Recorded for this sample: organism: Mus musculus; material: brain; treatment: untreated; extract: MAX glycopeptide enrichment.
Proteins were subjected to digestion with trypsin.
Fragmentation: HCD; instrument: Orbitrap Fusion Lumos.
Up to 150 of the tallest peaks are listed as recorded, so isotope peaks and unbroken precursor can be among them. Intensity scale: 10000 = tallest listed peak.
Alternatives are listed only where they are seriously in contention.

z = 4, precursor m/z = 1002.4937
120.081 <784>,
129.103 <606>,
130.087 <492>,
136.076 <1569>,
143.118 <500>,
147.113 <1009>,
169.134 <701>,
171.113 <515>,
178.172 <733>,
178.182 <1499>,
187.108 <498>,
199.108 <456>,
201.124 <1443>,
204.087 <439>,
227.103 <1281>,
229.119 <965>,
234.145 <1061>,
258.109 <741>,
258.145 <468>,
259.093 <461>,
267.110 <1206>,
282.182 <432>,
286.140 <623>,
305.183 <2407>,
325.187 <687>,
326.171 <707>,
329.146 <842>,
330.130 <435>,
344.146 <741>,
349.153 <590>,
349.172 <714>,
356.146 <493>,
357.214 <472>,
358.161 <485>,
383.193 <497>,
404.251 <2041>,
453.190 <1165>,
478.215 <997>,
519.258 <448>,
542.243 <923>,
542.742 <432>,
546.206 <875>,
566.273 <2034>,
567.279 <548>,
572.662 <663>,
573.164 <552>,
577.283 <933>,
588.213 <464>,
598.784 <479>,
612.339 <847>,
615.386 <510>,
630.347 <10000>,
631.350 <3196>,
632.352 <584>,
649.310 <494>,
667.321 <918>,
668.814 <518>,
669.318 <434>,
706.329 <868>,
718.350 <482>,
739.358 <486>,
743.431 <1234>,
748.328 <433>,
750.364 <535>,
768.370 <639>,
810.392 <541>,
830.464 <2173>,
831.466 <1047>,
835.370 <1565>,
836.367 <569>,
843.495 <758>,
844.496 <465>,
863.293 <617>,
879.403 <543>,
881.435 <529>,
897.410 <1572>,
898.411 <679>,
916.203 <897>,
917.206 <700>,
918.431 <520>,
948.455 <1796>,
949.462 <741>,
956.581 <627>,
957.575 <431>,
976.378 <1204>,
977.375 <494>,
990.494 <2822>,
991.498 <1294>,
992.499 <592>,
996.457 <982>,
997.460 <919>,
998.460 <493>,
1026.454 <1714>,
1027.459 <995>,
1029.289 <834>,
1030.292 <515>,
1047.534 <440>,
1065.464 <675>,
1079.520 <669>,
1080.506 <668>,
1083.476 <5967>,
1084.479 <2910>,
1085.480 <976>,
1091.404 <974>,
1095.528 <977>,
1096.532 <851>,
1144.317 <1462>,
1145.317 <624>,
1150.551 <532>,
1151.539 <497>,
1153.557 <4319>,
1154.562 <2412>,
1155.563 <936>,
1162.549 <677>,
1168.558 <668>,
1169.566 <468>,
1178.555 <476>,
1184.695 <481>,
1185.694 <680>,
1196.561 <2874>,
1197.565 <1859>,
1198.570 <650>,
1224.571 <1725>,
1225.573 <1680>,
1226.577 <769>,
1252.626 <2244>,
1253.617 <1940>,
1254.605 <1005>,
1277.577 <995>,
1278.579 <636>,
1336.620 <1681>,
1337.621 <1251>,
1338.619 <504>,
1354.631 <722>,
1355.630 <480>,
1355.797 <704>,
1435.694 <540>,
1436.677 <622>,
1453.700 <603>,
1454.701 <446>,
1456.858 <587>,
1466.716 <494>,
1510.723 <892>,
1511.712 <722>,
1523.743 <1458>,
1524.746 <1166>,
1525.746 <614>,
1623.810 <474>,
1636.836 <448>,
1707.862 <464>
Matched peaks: 120.081 F immonium; 129.103 y1-H2O; 130.087 y1-NH3; 136.076 Y immonium; 143.118 int(GI-CO); 147.113 y1; 171.113 int(GI); 199.108 int(PE-CO); 201.124 int(TV); 227.103 int(PE); 229.119 int(EV); 258.109 int(QE); 258.145 y5-H2O²⁺; 259.093 int(EE); 267.110 b2; 286.140 int(LGD); 305.183 y3; 326.171 int(PEV); 329.146 int(AQE); 349.153 int(SNF); 357.214 int(VGIS); 383.193 int(PEVG); 404.251 y4; 453.190 b3; 542.243 b9²⁺; 542.742 b9²⁺ 13C; 566.273 b4; 567.279 b4 13C; 577.283 y10²⁺; 598.784 b10²⁺; 612.339 y6-H2O; 630.347 y6; 631.350 y6 13C; 632.352 y6 13C2; 649.310 b5-H2O; 667.321 b5; 668.814 b12-H2O²⁺; 669.318 b12-H2O²⁺ 13C; 718.350 b13-H2O²⁺; 743.431 y7; 750.364 b6-H2O; 768.370 b6; 830.464 y8; 831.466 y8 13C; 879.403 b7-H2O; 897.410 b7; 898.411 b7 13C; 990.494 y9; 991.498 y9 13C; 992.499 y9 13C2; 998.460 a8; 1026.454 b8; 1027.459 b8 13C; 1065.464 b9-H2O; 1083.476 b9; 1084.479 b9 13C; 1085.480 b9 13C2; 1150.551 b21²⁺; 1153.557 y10; 1154.562 y10 13C; 1155.563 y10 13C2; 1168.558 a10; 1169.566 a10 13C; 1178.555 b10-H2O; 1196.561 b10; 1197.565 b10 13C; 1198.570 b10 13C2; 1252.626 y11; 1336.620 b12-H2O; 1337.621 b12-H2O 13C; 1338.619 b12-H2O 13C2; 1354.631 b12; 1355.630 b12 13C; 1435.694 b13-H2O; 1453.700 b13; 1454.701 b13 13C; 1466.716 y13; 1510.723 b14; 1523.743 y14; 1524.746 y14 13C; 1525.746 y14 13C2; 1623.810 b15; 1636.836 y15; 1707.862 y16
Ranking: {"HEWITTEEGIGTVGISNFAQEALGDVVYC(cam)SLPEVGTK": 0.99}
PTMs: carbamidomethylation on C29; Chemical formula: C177H272N44O60S; Error: +3.8 ppm; Intensity explained: 66%; Bonds covered: 26 of 36; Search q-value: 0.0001; From protein: Glycine cleavage system H protein, mitochondrial (Gcsh, Q91WK5); Protein positions: 54-90; Organism: Mus musculus; Observed mass: 4005.946 Da